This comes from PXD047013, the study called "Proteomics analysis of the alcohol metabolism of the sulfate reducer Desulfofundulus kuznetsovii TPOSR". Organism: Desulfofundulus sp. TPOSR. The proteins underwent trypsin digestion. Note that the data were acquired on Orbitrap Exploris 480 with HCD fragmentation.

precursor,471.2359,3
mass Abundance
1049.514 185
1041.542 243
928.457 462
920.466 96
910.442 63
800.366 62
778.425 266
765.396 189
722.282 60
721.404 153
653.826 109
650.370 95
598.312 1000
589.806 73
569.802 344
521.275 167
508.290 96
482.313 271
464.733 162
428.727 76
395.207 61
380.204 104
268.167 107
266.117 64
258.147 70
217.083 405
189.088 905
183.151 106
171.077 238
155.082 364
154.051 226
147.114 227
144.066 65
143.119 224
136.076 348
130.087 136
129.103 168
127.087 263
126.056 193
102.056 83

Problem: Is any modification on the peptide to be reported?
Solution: No, none.

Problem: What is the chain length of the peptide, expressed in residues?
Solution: Length: 12 residues.

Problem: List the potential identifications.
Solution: SEGPLYDRFAEK
Confidence in the match: 0.99

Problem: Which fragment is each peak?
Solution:
ion	m/z
imm(E)	102.056
int(GP-28)	127.087
y1-18	129.103
y1-17	130.087
imm(Y)	136.076
y1	147.114
int(GP)	155.082
a2	189.088
b2	217.083
y2-18	258.147
int(GPL)	268.167
y9^3	380.204
y7^2	464.733
y8^2	521.275
y9^2	569.802
y10^2	598.312
y5	650.370
y11-18^2	653.826
y6	765.396
y7-18	910.442
y7	928.457
y8	1041.542